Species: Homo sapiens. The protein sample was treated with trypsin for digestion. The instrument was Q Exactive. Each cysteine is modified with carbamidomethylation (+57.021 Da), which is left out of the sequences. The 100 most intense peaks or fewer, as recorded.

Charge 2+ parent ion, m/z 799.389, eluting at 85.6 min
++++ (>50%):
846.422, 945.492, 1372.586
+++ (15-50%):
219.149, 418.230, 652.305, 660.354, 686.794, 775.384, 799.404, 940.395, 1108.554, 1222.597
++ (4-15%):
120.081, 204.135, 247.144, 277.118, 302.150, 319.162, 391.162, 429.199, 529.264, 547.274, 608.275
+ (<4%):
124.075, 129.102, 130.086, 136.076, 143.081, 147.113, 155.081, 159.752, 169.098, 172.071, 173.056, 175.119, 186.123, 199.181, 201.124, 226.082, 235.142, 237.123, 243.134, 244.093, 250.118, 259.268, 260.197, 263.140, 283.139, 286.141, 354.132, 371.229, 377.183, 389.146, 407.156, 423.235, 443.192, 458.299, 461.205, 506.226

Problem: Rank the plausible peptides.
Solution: VFENYVADIEVDGK, 0.99

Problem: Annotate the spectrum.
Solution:
  846.422 y8
  945.492 y9
  1222.597 y11
  1108.554 y10
  775.384 y7
  660.354 y6
  418.230 y4
  219.149 a2
  547.274 y5
  247.144 b2
  319.162 y3
  120.081 immonium F
  429.199 internal ADIE
  277.118 internal FE
  391.162 internal FEN
  529.264 y5-H2O
  204.135 y2
  377.183 internal NYV
  506.226 internal ENYV
  244.093 internal EN
  407.156 internal ENY
  136.076 immonium Y
  226.082 internal EN-H2O
  389.146 internal ENY-H2O
  129.102 y1-H2O
  263.140 internal YV
  243.134 internal IE
  286.141 internal VAD
  235.142 internal YV-CO
  147.113 y1
  130.086 y1-NH3
  186.123 y2-H2O
  173.056 internal DG

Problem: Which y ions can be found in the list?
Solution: y1, y2, y3, y4, y5, y6, y7, y8, y9, y10 and y11.

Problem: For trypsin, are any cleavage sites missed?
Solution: None.